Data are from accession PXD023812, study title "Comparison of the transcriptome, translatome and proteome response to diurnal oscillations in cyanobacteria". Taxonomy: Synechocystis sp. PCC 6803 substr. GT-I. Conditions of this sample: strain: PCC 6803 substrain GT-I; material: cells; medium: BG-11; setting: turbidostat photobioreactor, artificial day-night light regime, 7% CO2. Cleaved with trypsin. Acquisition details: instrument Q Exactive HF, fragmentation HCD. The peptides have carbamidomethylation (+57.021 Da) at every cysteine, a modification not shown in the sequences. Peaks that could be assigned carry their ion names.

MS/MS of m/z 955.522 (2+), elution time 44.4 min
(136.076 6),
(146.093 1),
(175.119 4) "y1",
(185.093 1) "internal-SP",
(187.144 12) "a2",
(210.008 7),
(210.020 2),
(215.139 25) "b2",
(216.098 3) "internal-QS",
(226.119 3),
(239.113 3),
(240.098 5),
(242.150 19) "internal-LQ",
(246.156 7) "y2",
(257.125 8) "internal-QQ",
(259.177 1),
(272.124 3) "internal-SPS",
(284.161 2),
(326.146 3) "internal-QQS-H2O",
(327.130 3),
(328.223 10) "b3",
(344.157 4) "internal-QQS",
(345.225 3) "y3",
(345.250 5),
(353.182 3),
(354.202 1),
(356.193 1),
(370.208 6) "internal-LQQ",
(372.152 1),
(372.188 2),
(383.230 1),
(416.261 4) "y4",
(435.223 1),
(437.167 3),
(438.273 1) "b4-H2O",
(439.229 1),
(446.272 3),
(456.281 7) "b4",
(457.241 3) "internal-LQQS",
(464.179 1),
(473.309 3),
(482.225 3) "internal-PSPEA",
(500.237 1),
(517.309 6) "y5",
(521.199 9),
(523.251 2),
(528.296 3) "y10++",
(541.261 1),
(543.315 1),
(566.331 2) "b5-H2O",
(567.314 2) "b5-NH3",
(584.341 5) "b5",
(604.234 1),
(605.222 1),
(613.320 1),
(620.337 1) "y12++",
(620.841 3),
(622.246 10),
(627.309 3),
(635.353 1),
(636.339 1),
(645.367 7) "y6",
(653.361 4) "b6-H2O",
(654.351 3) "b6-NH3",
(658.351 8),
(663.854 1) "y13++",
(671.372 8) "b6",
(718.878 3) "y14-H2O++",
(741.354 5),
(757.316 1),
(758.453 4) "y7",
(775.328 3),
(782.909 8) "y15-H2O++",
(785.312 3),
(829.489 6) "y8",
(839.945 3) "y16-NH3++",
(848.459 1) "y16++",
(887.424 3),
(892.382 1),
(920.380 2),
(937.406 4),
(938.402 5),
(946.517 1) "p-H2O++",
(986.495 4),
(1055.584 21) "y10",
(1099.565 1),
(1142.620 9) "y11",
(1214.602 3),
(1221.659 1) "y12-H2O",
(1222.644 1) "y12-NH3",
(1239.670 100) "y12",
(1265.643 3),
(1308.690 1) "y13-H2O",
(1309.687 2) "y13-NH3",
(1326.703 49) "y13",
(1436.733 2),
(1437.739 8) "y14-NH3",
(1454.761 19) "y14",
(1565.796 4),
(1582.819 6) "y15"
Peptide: TLLQQSPSPEALQTAVAR (prob. 99%)
Mods: none; Calculated mass: 1909.0269 Da; Intensity explained: 74%; Bond coverage: 15 of 17; Protein match: peptidoglycan lytic exotransglycosylase (mltA, Q55666); Protein positions: 102-119; Species: Synechocystis sp.; Precursor neutral mass: 1909.029 Da; Residues whose order the peaks leave open: T1-L2, P9-E10